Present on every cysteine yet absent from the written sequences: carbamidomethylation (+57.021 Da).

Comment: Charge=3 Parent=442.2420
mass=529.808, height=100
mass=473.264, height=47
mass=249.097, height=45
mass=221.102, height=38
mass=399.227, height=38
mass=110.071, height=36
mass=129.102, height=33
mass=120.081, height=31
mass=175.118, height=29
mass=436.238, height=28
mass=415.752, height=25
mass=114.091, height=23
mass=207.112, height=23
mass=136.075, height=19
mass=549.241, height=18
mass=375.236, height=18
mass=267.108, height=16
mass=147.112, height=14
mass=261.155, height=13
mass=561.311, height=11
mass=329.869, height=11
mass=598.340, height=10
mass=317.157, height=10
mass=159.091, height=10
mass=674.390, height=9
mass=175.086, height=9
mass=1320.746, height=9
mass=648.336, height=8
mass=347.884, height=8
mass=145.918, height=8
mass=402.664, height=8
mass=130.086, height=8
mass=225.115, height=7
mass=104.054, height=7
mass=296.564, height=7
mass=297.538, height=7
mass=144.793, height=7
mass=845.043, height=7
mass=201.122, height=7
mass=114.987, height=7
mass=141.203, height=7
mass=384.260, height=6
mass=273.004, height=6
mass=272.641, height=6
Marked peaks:
m/z 529.808: y8^2+
m/z 473.264: y7^2+
m/z 249.097: b2-H2O
m/z 399.227: y9^3+
m/z 110.071: imm. H
m/z 175.118: y1
m/z 436.238: precursor-H2O^3+
m/z 415.752: y6^2+
m/z 375.236: y3
m/z 267.108: b2
m/z 561.311: y4
m/z 598.340: y9^2+
m/z 317.157: b5-H2O^2+
m/z 159.091: imm. W
m/z 674.390: y5
m/z 201.122: int(SI)
Assignment: EHLDRLWSIR
P(correct): 99%
Alternatives: none
Cleavages seen: 8 of 9 | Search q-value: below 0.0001 | Stretches of unproven order: S8-I9

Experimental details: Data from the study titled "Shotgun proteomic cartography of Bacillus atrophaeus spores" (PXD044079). The sample derives from Bacillus atrophaeus ATCC 9372. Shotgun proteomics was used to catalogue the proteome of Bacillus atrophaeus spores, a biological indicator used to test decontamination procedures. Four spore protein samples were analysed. Sample details: strain: ATCC 9372; material: spores; extract: SDS-PAGE single band, trypsin digest. Cleavage enzyme: trypsin. Recorded on Q Exactive HF.